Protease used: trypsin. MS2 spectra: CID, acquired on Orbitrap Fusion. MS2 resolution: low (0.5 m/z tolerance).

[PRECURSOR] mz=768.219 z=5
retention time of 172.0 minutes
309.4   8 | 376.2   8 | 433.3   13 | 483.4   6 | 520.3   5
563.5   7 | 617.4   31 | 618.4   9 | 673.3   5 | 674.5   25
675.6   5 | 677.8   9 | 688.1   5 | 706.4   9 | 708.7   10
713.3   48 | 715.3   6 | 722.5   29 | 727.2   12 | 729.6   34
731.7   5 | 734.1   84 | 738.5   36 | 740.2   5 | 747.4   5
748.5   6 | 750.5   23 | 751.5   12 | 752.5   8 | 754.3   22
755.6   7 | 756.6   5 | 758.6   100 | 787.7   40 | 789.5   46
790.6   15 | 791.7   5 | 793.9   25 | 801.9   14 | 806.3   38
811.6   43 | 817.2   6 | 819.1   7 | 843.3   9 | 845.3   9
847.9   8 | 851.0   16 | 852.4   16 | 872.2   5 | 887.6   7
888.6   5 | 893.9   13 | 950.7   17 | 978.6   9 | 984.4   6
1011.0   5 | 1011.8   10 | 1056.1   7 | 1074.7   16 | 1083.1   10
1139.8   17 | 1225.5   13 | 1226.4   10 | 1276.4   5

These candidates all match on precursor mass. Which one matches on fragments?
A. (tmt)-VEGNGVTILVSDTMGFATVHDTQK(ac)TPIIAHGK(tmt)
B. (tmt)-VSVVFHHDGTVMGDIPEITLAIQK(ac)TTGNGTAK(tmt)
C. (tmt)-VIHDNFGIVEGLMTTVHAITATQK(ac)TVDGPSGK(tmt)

Candidate C: (tmt)-VIHDNFGIVEGLMTTVHAITATQK(ac)TVDGPSGK(tmt). Looking at matched b and y ions, we get 7 for A, 8 for B and 21 for C.

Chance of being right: 99%
Assigned peaks: 376.2 y(1), 433.3 y(2), 520.3 y(3), 617.4 y(4), 309.4 y(4) 2+, 674.5 y(5), 789.5 y(6), 563.5 b(8) 2+, 677.8 b(10) 2+, 978.6 b(16) 2+, 1225.5 b(21) 2+, 851.0 b(22) 3+, 893.9 b(23) 3+, 618.4 y(4) 13C, 675.6 y(5) 13C, 790.6 y(6) 13C